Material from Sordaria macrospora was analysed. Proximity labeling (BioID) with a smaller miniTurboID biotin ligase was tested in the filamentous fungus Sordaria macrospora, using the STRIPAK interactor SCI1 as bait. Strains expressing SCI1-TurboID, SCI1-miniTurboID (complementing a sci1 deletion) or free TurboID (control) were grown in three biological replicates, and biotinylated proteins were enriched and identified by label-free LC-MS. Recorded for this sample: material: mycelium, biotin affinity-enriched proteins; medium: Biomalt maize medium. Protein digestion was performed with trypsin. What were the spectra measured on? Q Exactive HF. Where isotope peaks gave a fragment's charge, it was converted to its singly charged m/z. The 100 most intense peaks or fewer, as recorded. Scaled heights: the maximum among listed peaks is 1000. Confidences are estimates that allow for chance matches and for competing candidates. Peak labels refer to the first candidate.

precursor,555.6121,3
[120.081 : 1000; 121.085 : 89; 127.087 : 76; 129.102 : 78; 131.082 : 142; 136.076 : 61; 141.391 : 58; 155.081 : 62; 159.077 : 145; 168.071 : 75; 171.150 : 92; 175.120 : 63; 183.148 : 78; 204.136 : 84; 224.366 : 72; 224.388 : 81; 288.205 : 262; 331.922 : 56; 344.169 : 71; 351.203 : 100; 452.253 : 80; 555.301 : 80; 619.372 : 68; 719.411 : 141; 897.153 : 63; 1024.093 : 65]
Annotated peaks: 120.081: imm. F, 121.085: imm. F iso1, 127.087: int(GP-CO), 129.102: y1-H2O, 131.082: a2, 155.081: int(GP), 159.077: b2, 204.136: y2, 351.203: y3, 452.253: y4, 719.411: y7
Leading candidate: SAGPSVDGFQGPITFGK (0.90)
Modified residues: none
Precursor error: -3.7 ppm
Matched intensity: 62%
From protein: Uncharacterized protein (SMACR_04420, A0A8S8ZRA8)
Taxon: Sordaria macrospora